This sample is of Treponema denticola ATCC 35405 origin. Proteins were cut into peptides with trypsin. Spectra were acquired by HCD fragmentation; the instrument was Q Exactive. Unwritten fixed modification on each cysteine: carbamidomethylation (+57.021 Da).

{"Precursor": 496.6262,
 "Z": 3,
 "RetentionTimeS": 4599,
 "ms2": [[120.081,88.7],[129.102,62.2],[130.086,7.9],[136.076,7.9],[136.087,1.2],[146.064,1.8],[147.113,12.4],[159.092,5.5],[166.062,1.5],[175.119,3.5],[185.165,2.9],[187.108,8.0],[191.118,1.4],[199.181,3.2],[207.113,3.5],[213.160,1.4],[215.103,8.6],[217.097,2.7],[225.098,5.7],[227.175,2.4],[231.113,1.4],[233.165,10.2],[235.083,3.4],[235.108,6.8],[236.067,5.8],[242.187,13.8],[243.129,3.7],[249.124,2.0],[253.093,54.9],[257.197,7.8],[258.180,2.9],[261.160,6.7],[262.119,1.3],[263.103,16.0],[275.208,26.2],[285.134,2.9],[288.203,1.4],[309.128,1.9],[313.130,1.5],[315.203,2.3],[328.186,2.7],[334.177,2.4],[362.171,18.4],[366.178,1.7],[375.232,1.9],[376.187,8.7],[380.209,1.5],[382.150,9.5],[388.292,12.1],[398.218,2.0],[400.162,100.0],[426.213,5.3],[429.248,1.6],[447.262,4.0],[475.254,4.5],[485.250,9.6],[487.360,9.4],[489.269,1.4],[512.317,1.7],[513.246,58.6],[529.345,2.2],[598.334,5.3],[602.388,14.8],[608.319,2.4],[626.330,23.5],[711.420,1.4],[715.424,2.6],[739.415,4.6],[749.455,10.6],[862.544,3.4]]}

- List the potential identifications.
  DHFIILFDVIKK
How sure: 0.99

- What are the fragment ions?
  * 400.162 = b3
* 120.081 = Imm-F
* 129.102 = y1-H2O
* 513.246 = b4
* 253.093 = b2
* 275.208 = y2
* 626.330 = b5
* 362.171 = internal FDV
* 263.103 = internal FD
* 602.388 = y5
* 242.187 = internal IK
* 147.113 = y1
* 388.292 = y3
* 749.455 = y6
* 233.165 = internal FI-CO
* 485.250 = a4
* 382.150 = b3-H2O
* 487.360 = y4
* 376.187 = internal LFD
* 215.103 = internal DV
* 187.108 = internal DV-CO
* 130.086 = y1-NH3
* 257.197 = y2-H2O
* 235.108 = internal FD-CO
* 261.160 = internal FI
* 225.098 = a2
* 598.334 = b10-H2O²⁺
* 739.415 = b6
* 475.254 = internal LFDV
* 862.544 = y7
* 235.083 = b2-H2O
* 199.181 = internal II-CO
* 185.165 = internal VI-CO
* 285.134 = internal HF
* 258.180 = y2-NH3
* 328.186 = internal DVI
* 227.175 = internal II
* 608.319 = b5-H2O
* 398.218 = internal HFI
* 375.232 = y6²⁺
* 213.160 = internal VI
* 711.420 = a6
* 489.269 = internal ILFD

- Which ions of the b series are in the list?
  b2, b3, b4, b5 and b6.

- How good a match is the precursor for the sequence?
  Theoretical m/z 496.6255; mass error +1.3 ppm.